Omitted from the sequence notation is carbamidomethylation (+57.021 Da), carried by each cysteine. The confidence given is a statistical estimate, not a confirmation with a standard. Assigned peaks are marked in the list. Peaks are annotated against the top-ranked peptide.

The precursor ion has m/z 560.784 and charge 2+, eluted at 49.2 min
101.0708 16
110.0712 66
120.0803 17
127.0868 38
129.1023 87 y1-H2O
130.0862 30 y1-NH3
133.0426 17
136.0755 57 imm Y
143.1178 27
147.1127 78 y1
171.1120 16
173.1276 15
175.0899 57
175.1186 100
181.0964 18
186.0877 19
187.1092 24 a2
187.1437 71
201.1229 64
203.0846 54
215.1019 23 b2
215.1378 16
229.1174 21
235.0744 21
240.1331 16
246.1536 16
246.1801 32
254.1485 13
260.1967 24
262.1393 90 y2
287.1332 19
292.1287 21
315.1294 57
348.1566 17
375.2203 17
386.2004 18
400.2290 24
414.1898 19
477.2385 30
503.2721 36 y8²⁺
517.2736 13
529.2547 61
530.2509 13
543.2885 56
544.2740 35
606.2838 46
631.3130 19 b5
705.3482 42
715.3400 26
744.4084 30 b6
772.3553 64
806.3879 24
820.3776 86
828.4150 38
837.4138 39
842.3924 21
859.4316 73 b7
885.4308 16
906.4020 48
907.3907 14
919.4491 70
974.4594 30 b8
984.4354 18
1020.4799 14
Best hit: DVRPYIDDK
P(correct): 0.50
Not ruled out: DVRPYLDDK 0.50
Precursor neutral mass: 1119.553 Da
Likely also present: AMVDVESGSAR, 2+, precursor 561.26. Ions: y1 175.1186, b2 203.0846, y2 246.1536, y5 477.2385, y6 606.2838, y7 705.3482, y8 820.3776, y9 919.4491

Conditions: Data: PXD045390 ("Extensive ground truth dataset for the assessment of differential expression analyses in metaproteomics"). The peptides result from digestion with trypsin. Data were collected with HCD fragmentation on Orbitrap Exploris 480.